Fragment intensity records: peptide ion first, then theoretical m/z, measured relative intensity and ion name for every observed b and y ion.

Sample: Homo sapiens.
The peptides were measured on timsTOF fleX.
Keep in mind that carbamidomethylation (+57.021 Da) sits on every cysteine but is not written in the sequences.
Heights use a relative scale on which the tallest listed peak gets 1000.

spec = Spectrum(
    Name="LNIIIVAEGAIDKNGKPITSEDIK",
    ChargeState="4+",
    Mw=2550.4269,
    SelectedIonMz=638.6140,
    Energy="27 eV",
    masses=[228.13, 341.22, 451.75, 454.30, 504.27, 567.39, 665.37, 666.45, 692.35, 722.89, 737.49, 805.43, 814.95, 843.46, 902.48, 907.98, 943.50, 993.03, 1030.58, 1049.57, 1107.68, 1146.63, 1201.64, 1444.76],
    heights=[344, 472, 411, 300, 478, 289, 645, 517, 133, 150, 339, 239, 200, 450, 300, 1000, 467, 950, 100, 355, 250, 372, 217, 189],
    ion=["b2", "b3", "y8++", "b4", "y4", "b5", "y12++", "b6", "y6", "y13++", "b7", "y7", "y15++", "y16++", "y8", "y17++", "y18++", "y19++", "y9", "y20++", "b11", "b22++", "y11", "y13"]
)

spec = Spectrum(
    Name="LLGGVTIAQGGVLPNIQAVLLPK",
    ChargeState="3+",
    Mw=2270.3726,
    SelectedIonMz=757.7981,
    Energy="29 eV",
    masses=[244.17, 357.25, 440.29, 441.29, 541.33, 546.84, 569.40, 603.38, 640.44, 654.42, 681.43, 768.50, 853.51, 910.54, 916.55, 967.56, 1023.11, 1066.63, 1092.68, 1179.71, 1205.76],
    heights=[565, 609, 667, 674, 602, 855, 681, 898, 1000, 580, 471, 283, 72, 659, 435, 152, 370, 493, 471, 312, 326],
    ion=["y2", "y3", "b5", "y8++", "b6", "y10++", "y5", "y11++", "y6", "b7", "y13++", "y7", "b9", "b10", "y18++", "b11", "y21++", "b12", "y10", "b13", "y11"]
)

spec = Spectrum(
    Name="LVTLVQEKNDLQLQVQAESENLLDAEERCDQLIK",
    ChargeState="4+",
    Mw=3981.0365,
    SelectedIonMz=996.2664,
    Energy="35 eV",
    masses=[427.29, 526.36, 570.82, 627.36, 654.42, 691.39, 745.37, 747.93, 801.91, 811.96, 858.93, 861.49, 923.45, 925.52, 961.04, 966.97, 1031.49, 1067.01, 1131.04, 1180.57, 1244.60, 1301.14, 1381.77],
    heights=[179, 579, 471, 279, 379, 1000, 322, 557, 564, 721, 650, 993, 250, 414, 586, 136, 457, 521, 579, 350, 257, 457, 179],
    ion=["b4", "b5", "b10++", "b11++", "b6", "b12++", "y12++", "b13++", "y13++", "b14++", "y14++", "b15++", "y15++", "b16++", "b17++", "y16++", "y17++", "y18++", "y19++", "y20++", "y21++", "y22++", "b12"]
)

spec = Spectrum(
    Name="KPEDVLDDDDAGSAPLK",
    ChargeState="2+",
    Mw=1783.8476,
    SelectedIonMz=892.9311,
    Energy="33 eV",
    masses=[357.25, 428.29, 470.22, 569.29, 1027.46, 1216.57],
    heights=[1000, 631, 938, 523, 138, 308],
    ion=["y3", "y4", "b4", "b5", "b9", "y12"]
)

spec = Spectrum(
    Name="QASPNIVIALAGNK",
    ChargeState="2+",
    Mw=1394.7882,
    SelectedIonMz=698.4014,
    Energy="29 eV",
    masses=[200.10, 261.16, 287.14, 318.18, 389.21, 498.23, 502.30, 573.34, 611.31, 686.42, 710.38, 785.49, 894.50, 898.57, 1012.61, 1078.63, 1109.67, 1196.70],
    heights=[286, 375, 357, 718, 339, 300, 300, 564, 440, 388, 511, 1000, 110, 260, 150, 93, 375, 282],
    ion=["b2", "y2", "b3", "y3", "y4", "b5", "y5", "y6", "b6", "y7", "b7", "y8", "b9", "y9", "y10", "b11", "y11", "y12"]
)

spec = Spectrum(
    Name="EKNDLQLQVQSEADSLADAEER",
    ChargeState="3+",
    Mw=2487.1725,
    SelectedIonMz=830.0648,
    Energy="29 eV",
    masses=[433.20, 485.25, 538.75, 600.30, 619.27, 642.33, 690.31, 710.81, 742.37, 760.35, 841.44, 843.40, 890.42, 899.94, 944.95, 1005.45, 1068.57, 1076.49, 1205.53],
    heights=[302, 950, 655, 555, 597, 622, 731, 765, 866, 563, 462, 504, 529, 1000, 328, 428, 177, 487, 227],
    ion=["y3", "b8++", "y10++", "b5", "y5", "b11++", "y6", "y13++", "b13++", "y14++", "b7", "b15++", "y8", "b16++", "y17++", "y9", "b9", "y10", "y11"]
)

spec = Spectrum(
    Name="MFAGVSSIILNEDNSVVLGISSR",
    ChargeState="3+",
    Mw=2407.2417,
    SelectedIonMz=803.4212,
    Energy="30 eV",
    masses=[407.17, 462.27, 519.29, 593.28, 632.37, 680.31, 731.44, 751.89, 793.39, 830.51, 906.48, 1019.56, 1031.58, 1146.61],
    heights=[442, 979, 873, 727, 295, 400, 747, 1000, 758, 221, 895, 937, 611, 505],
    ion=["b4", "y4", "y5", "b6", "y6", "b7", "y7", "y14++", "b8", "y8", "b9", "b10", "y10", "y11"]
)

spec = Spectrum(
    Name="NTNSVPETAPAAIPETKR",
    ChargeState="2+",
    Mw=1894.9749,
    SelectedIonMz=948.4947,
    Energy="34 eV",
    masses=[516.24, 814.48, 982.57, 1053.61, 1380.75],
    heights=[1000, 883, 584, 624, 896],
    ion=["b5", "y7", "y9", "y10", "y13"]
)

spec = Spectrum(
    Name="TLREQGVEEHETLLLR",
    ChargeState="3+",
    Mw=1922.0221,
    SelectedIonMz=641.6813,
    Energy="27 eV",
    masses=[215.14, 441.26, 514.37, 590.29, 615.42, 654.81, 685.36, 705.34, 744.46, 761.88, 784.43, 874.96, 881.52, 913.47, 1042.52, 1139.61],
    heights=[489, 1000, 286, 241, 75, 646, 165, 586, 451, 474, 398, 353, 211, 384, 83, 436],
    ion=["b2", "y7++", "y4", "b10++", "y5", "b11++", "b6", "b12++", "y6", "b13++", "b7", "b15++", "y7", "b8", "b9", "y9"]
)

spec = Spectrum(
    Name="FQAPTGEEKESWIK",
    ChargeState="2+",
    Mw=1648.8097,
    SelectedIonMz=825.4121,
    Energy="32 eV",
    masses=[276.13, 860.38, 1117.52, 1303.65, 1374.69, 1390.63],
    heights=[1000, 141, 731, 282, 333, 641],
    ion=["b2", "b8", "b10", "y11", "y12", "b12"]
)

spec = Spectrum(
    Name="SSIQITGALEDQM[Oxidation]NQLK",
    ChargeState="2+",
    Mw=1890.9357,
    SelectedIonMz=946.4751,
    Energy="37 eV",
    masses=[416.21, 502.30, 529.30, 630.35, 649.33, 758.40, 871.49, 892.42, 1021.46, 1134.55, 1205.58, 1262.60, 1363.65, 1632.75],
    heights=[869, 1000, 697, 631, 697, 829, 803, 263, 566, 855, 671, 368, 540, 645],
    ion=["b4", "y4", "b5", "b6", "y5", "b8", "b9", "y7", "y8", "y9", "y10", "y11", "y12", "b15"]
)

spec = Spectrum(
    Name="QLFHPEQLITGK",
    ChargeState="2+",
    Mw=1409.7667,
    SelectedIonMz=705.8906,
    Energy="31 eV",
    masses=[305.18, 389.22, 418.27, 526.28, 623.33, 659.41, 752.37, 880.43, 885.50, 1022.56, 1169.63],
    heights=[348, 617, 348, 400, 626, 435, 96, 183, 1000, 626, 469],
    ion=["y3", "b3", "y4", "b4", "b5", "y6", "b6", "b7", "y8", "y9", "y10"]
)

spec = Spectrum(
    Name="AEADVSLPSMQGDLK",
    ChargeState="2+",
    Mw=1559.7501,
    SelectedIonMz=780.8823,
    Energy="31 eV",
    masses=[260.20, 272.12, 375.22, 387.15, 432.25, 486.22, 560.30, 573.25, 686.34, 691.34, 778.38, 783.39, 870.42, 875.43, 988.51, 1075.55, 1129.52, 1174.61, 1289.64, 1360.68],
    heights=[195, 185, 112, 459, 106, 267, 248, 287, 578, 76, 224, 122, 139, 1000, 386, 254, 139, 234, 96, 168],
    ion=["y2", "b3", "y3", "b4", "y4", "b5", "y5", "b6", "b7", "y6", "y7", "b8", "b9", "y8", "y9", "y10", "b11", "y11", "y12", "y13"]
)